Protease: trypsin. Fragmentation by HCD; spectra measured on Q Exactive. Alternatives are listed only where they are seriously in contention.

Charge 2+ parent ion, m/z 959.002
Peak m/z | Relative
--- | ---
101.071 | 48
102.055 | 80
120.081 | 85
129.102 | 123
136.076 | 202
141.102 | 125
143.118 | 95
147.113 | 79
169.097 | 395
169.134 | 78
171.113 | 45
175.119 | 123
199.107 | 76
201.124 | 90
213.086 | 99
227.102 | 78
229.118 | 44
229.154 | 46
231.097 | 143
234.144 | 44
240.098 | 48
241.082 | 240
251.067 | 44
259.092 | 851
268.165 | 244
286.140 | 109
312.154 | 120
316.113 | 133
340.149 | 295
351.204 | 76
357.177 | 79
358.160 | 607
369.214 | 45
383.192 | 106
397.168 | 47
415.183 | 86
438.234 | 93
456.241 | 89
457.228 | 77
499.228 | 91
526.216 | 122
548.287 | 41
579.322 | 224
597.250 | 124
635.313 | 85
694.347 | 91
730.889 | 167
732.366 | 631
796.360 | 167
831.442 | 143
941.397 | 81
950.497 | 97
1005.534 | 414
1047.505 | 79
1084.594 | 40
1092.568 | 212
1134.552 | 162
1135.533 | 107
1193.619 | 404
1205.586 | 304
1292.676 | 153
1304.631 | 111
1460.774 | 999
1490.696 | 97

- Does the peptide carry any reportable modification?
  No, none to report.

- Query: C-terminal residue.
  Arginine, i.e. R.

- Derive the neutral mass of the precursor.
  Subtract 1.00728 from the m/z and multiply the result by 2: 1915.989 Da.

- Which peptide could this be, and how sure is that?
  EEVVPAVTSPTIDAAYVR (confidence 99%)

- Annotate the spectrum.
  102.055,a1
136.076,Y immonium
141.102,internal PA-28
143.118,internal AV-28
169.097,internal PA
171.113,internal AV
175.119,y1
199.107,internal PT
201.124,internal VT
229.118,internal EV
231.097,a2
241.082,b2-18
259.092,b2
268.165,internal VPA
286.140,internal TSP
340.149,b3-18
358.160,b3
369.214,internal PAVT
456.241,internal PAVTS
457.228,b4
579.322,y5
694.347,y6
730.889,y14^2
1005.534,y9
1092.568,y10
1193.619,y11
1292.676,y12
1460.774,y14
Apparently also in the isolation window: EEGLDAVASTDVPSWQSK (2+, m/z 959.95): y1 147.113, y2 234.144, b3 316.113, y5 635.313, y6 732.366, y9 1047.505